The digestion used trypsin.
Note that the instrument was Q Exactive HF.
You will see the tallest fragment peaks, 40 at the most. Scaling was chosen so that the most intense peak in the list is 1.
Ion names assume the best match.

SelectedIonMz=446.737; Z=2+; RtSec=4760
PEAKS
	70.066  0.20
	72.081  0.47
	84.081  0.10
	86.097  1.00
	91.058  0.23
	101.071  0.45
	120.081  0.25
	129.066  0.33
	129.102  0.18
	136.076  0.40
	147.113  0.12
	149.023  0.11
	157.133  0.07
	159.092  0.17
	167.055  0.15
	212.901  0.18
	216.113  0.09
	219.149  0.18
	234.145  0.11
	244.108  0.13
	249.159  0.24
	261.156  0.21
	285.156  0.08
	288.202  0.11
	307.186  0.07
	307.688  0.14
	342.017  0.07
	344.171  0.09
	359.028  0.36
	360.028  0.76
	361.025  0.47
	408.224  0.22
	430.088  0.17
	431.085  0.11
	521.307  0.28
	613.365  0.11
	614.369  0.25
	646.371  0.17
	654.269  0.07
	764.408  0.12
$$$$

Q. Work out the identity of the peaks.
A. y1 +K (147.113), y3 +GG (261.156), y4 +F (408.224), y5 +L (521.307), y7 +GW (764.408), b2 +GA (129.066), y1-H2O (129.102), a2 (101.071), imm. K-NH3 (84.081), imm. L/I (86.097), imm. F (120.081), imm. W (159.092)

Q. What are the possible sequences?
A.
1. GAGWLFGGK | 99%